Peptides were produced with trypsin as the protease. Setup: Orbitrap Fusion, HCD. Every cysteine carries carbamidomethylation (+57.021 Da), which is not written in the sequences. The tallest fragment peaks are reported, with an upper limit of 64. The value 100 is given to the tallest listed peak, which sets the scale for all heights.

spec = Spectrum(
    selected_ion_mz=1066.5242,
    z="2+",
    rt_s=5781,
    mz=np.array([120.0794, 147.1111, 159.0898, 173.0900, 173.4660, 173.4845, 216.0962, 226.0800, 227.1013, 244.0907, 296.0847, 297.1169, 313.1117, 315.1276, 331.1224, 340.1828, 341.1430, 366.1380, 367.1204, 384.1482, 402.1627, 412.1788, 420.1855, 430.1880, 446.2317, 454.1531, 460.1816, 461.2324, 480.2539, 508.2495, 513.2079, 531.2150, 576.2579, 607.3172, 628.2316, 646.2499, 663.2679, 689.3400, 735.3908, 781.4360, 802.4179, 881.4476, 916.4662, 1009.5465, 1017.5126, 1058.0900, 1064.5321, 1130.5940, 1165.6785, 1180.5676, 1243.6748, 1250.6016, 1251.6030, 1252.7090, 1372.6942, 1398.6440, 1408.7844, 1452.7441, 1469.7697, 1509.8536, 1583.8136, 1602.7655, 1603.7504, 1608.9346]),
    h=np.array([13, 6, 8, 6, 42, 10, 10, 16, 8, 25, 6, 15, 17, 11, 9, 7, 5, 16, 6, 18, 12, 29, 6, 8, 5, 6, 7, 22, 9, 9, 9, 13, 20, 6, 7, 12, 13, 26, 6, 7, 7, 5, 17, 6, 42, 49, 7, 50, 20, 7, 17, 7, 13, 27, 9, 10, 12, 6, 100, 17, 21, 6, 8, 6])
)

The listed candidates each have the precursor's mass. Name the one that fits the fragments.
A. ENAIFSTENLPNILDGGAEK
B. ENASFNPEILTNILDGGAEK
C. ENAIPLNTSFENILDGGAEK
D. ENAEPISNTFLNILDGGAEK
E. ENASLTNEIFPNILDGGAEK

Candidate B, ENASFNPEILTNILDGGAEK. Matched b and y ions by option: 8 for A, 16 for B, 8 for C, 8 for D and 9 for E.

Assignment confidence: 0.90
Peak assignments:
* 147.1111 = y1 +K
* 461.2324 = y5
* 576.2579 = y6 +D
* 689.3400 = y7 +L
* 802.4179 = y8 +I
* 916.4662 = y9 +N
* 1017.5126 = y10 +T
* 1130.5940 = y11 +L
* 1243.6748 = y12 +I
* 1469.7697 = y14 +PE
* 735.3908 = y14++
* 1583.8136 = y15 +N
* 244.0907 = b2 +EN
* 315.1276 = b3 +A
* 402.1627 = b4 +S
* 663.2679 = b6 +FN
* 1452.7441 = y14-NH3
* 226.0800 = b2-H2O
* 297.1169 = b3-H2O
* 384.1482 = b4-H2O
* 531.2150 = b5-H2O
* 216.0962 = a2
* 227.1013 = PE internal
* 340.1828 = PEI internal
* 341.1430 = NPE internal
* 420.1855 = NASF internal
* 120.0794 = imm(F)